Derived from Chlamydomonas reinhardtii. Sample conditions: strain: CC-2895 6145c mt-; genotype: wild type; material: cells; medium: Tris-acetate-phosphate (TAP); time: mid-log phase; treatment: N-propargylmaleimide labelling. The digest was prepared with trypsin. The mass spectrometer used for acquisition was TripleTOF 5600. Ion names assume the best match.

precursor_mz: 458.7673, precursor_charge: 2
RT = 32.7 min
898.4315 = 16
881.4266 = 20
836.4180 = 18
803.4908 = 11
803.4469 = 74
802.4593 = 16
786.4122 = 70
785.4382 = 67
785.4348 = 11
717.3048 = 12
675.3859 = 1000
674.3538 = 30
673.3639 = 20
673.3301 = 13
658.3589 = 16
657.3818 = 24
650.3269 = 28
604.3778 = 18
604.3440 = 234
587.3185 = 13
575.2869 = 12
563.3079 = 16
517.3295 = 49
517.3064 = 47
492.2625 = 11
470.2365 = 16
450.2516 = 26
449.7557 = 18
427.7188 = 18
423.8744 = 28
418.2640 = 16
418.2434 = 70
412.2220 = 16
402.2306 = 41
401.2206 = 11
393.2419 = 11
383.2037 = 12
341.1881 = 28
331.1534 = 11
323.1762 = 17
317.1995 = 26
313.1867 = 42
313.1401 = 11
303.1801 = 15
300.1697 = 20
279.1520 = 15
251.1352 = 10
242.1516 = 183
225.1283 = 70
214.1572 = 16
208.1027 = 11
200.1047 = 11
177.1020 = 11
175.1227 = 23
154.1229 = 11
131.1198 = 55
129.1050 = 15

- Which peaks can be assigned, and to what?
  * 175.1227 = y1 +R
* 317.1995 = y3 +AA
* 418.2434 = y4 +T
* 517.3064 = y5 +V
* 604.3440 = y6 +S
* 675.3859 = y7 +A
* 803.4469 = y8 +Q
* 402.2306 = y8++
* 242.1516 = b2 +IQ
* 313.1867 = b3 +A
* 300.1697 = y3-NH3
* 401.2206 = y4-NH3
* 587.3185 = y6-NH3
* 657.3818 = y7-H2O
* 658.3589 = y7-NH3
* 785.4348 = y8-H2O
* 786.4122 = y8-NH3
* 225.1283 = b2-NH3
* 214.1572 = a2
* 449.7557 = prec-H2O++
* 450.2516 = prec-NH3++
* 200.1047 = internal QA

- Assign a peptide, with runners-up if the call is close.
  * IQASVTAAR, probability 0.99

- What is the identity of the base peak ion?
  That peak, m/z 675.3859, is y7: the last 7 residues (ASVTAAR), charge 1+.

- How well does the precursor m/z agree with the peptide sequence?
  The calculated m/z equals 458.7642; accordingly, the error equals +6.8 ppm.

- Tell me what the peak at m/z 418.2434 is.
  The ion y4 gives the peak at m/z 418.2434; it corresponds to the last 4 residues (TAAR), charge 1+.